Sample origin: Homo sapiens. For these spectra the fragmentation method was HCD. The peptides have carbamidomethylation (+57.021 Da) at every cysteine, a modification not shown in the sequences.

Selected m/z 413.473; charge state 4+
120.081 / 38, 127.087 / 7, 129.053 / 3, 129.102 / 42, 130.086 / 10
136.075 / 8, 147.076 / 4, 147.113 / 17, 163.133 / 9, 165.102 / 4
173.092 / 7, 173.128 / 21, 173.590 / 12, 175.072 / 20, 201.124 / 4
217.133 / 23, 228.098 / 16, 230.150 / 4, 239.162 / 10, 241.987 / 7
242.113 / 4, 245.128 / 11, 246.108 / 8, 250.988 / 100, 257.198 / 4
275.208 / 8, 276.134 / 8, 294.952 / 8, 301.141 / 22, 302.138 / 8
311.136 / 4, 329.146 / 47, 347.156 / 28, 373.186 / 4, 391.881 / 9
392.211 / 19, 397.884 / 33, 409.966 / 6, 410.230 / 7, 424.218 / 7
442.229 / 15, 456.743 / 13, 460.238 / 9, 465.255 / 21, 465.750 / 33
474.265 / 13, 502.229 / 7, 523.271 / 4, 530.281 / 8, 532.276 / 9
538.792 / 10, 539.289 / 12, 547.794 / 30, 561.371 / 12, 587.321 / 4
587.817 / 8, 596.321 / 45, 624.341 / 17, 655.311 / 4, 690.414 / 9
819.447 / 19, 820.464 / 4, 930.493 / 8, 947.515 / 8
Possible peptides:
* SSATIPFQEEGTKKK (confidence 99%)
Mods: none | Formula: C72H119N19O25 | Calculated mass: 1649.8625 Da | From protein: Connector enhancer of kinase suppressor of ras 3 (CNKSR3, Q6P9H4) | Position in protein: 513-527 | Residues the ladder does not order: G11-K13
Peak annotations: 120.08 (immonium F), 129.10 (y1-H2O), 130.09 (y1-NH3), 147.08 (a2), 147.11 (y1), 173.09 (internal AT), 175.07 (b2), 217.13 (internal PF-CO), 228.10 (b3-H2O), 230.15 (internal TK), 245.13 (internal PF), 246.11 (b3), 257.20 (y2-H2O), 275.21 (y2), 276.13 (internal FQ), 329.15 (b4-H2O), 347.16 (b4), 373.19 (internal PFQ), 397.88 (y10^3), 410.23 (y7^2), 442.23 (b5-H2O), 460.24 (b5), 465.26 (y8-H2O^2), 465.75 (y8-NH3^2), 474.27 (y8^2), 502.23 (internal PFQE), 538.79 (y9-H2O^2), 539.29 (y9-H2O^2 M+1), 547.79 (y9^2), 561.37 (y5), 587.32 (y10-H2O^2), 596.32 (y10^2), 690.41 (y6), 930.49 (y8-NH3), 947.52 (y8)